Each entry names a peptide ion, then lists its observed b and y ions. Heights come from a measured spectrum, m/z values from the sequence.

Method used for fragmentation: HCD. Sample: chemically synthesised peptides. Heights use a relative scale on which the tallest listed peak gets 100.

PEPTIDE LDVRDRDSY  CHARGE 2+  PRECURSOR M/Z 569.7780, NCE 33
182.081	4	y_1
229.118	2	b_2
269.113	1	y_2
435.725	10	b_7++
455.723	100	y_7++
479.241	2	b_8++
513.236	1	y_8++
540.241	3	y_4
599.315	2	b_5
655.268	2	y_5

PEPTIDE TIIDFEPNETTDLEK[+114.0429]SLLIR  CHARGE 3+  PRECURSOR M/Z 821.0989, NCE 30
175.119	13	y_1
215.139	43	b_2
288.203	7	y_2
328.223	5	b_3
401.287	8	y_3
443.250	6	b_4
514.371	3	y_4
601.403	13	y_5
766.420	2	y_12++
823.441	4	y_13++
843.541	9	y_6
871.968	100	y_14++
936.489	7	y_15++
972.584	11	y_7
1010.023	8	y_16++
1059.499	4	b_9
1067.537	12	y_17++
1085.668	6	y_8
1124.079	16	y_18++
1200.695	6	y_9
1301.742	7	y_10
1402.790	8	y_11
1531.833	2	y_12
1645.875	2	y_13
1742.928	6	y_14

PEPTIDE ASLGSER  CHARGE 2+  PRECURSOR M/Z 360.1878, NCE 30
159.076	13	b_2
175.119	16	y_1
281.153	3	y_5++
304.162	2	y_2
391.194	10	y_3
448.215	100	y_4
561.299	46	y_5
648.331	17	y_6

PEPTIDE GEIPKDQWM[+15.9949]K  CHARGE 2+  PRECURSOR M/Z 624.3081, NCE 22
147.113	4	y_1
187.071	11	b_2
294.148	4	y_2
300.155	13	b_3
397.208	1	b_4
426.208	1	y_6++
474.734	100	y_7++
480.228	2	y_3
531.276	36	y_8++
551.255	2	b_9++
595.797	1	y_9++
608.286	10	y_4
640.330	9	b_6
723.313	5	y_5
768.389	2	b_7
851.408	3	y_6
948.461	45	y_7
954.468	3	b_8
1061.545	1	y_8
1101.503	3	b_9

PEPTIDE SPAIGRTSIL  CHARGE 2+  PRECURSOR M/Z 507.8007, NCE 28
132.102	14	y_1
185.092	37	b_2
245.186	6	y_2
256.129	63	b_3
342.195	3	b_7++
369.213	13	b_4
380.240	1	y_7++
385.711	17	b_8++
415.758	2	y_8++
442.253	11	b_9++
464.285	71	y_9++
582.336	3	b_6
589.367	4	y_5
646.388	100	y_6
683.383	4	b_7
759.472	59	y_7
770.416	25	b_8
830.509	77	y_8
883.500	17	b_9
927.562	3	y_9

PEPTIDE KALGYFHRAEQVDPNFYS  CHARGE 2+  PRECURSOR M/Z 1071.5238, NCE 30
200.139	4	b_2
269.113	9	y_2
313.223	9	b_3
370.245	4	b_4
416.182	5	y_3
530.225	3	y_4
533.308	11	b_5
587.312	5	b_10++
627.277	83	y_5
651.341	14	b_11++
680.377	8	b_6
700.875	13	b_12++
742.304	9	y_6
758.389	100	b_13++
806.915	8	b_14++
817.436	12	b_7
863.937	55	b_15++
937.471	58	b_16++
971.958	4	y_16++
973.537	8	b_8
1007.476	3	y_17++
1019.003	33	b_17++
1044.574	3	b_9
1173.616	13	b_10
1301.675	6	b_11
1325.612	3	y_11
1400.743	9	b_12
1462.671	1	y_12
1515.770	16	b_13

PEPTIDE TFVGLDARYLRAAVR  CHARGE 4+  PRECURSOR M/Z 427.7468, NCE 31
175.119	4	y_1
249.123	6	b_2
359.221	26	y_9+++
397.563	2	y_10+++
416.262	3	y_4
424.759	1	y_7++
435.258	1	y_11+++
454.265	33	y_12+++
487.288	100	y_13+++
518.297	9	b_5
536.311	20	y_14+++
538.328	2	y_9++
652.383	1	y_11++
680.894	2	y_12++

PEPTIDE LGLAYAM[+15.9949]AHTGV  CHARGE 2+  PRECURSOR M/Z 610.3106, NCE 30
118.086	3	y_1
171.113	43	b_2
175.108	2	y_2
276.155	5	y_3
284.197	80	b_3
351.666	1	y_7++
355.234	34	b_4
413.214	22	y_4
433.197	17	y_8++
468.716	7	y_9++
484.251	17	y_5
518.297	5	b_5
523.260	1	b_10++
525.258	9	y_10++
553.769	2	y_11++
631.287	27	y_6
702.324	81	y_7
736.370	2	b_7
865.387	100	y_8
936.424	73	y_9
944.466	2	b_9
1049.508	9	y_10
1106.530	23	y_11